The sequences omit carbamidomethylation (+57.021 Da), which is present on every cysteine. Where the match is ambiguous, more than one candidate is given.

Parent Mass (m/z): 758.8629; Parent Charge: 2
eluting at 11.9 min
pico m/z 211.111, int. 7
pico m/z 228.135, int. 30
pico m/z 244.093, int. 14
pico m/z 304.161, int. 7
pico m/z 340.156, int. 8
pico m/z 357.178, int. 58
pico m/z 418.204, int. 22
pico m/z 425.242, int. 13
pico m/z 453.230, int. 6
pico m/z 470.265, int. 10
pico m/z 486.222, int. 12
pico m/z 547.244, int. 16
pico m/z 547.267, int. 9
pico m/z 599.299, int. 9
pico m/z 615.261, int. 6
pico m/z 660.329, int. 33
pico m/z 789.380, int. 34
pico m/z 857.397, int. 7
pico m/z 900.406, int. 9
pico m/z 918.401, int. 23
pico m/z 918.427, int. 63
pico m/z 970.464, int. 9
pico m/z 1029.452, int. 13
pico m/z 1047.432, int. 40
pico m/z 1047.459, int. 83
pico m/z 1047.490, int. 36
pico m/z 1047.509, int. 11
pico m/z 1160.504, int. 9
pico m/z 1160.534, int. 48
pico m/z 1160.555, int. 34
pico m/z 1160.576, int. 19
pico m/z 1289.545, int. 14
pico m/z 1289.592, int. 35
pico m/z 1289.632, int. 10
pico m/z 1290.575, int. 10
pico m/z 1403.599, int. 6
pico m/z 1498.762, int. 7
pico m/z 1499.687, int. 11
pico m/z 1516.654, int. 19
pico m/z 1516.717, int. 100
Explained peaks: 1516.72 prec, 1047.46 y8, 918.43 y7, 357.18 b3, 1160.53 y9, 1289.59 y10, 789.38 y6, 660.33 y5, 228.14 b2, 418.20 y3, 547.24 y4, 244.09 int. NE, 1029.45 y8-H2O, 486.22 int. NELE, 470.27 b4, 599.30 b5, 900.41 y7-H2O, 970.46 b8, 340.16 b3-NH3, 857.40 b7, 304.16 y2, 211.11 b2-NH3, 453.23 b4-NH3
First choice: INELEEELENER - 0.99
Modifications: none
Formula: C62H101N17O27
Calculated monoisotopic mass: 1515.7053 Da
Precursor mass error: +3.9 ppm
Backbone bonds with an ion: 9 of 11
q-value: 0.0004
Neutral mass: 1515.711 Da

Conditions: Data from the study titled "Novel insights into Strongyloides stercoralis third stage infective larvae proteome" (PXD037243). Species: Strongyloides stercoralis. The sample: material: infective third-stage larvae (iL3); time: 3 days agar plate culture; extract: RapiGest SF in TEAB lysate, tryptic digest. Digestion protease: trypsin. Analysis was carried out on TripleTOF 5600.